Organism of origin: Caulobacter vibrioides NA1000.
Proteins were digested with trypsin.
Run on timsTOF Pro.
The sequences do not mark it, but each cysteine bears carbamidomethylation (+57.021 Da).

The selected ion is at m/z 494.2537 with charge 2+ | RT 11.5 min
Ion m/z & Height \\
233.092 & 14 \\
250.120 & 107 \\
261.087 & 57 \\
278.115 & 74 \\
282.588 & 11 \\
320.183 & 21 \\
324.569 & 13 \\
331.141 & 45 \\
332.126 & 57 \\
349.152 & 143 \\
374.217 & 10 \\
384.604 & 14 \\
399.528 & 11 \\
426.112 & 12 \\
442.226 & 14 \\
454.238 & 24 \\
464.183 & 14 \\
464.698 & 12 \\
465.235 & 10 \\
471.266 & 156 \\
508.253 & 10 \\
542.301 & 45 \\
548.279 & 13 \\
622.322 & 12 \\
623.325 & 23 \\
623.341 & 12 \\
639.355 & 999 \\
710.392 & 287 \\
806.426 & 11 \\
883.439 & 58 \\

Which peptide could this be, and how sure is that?
NYAPAPAQR
Estimated confidence: high

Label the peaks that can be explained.
m/z 374.22: y3
m/z 471.27: y4
m/z 542.30: y5
m/z 639.36: y6
m/z 320.18: y6^2
m/z 710.39: y7
m/z 278.12: b2
m/z 349.15: b3
m/z 454.24: y4-17
m/z 622.32: y6-17
m/z 261.09: b2-17
m/z 331.14: b3-18
m/z 332.13: b3-17
m/z 250.12: a2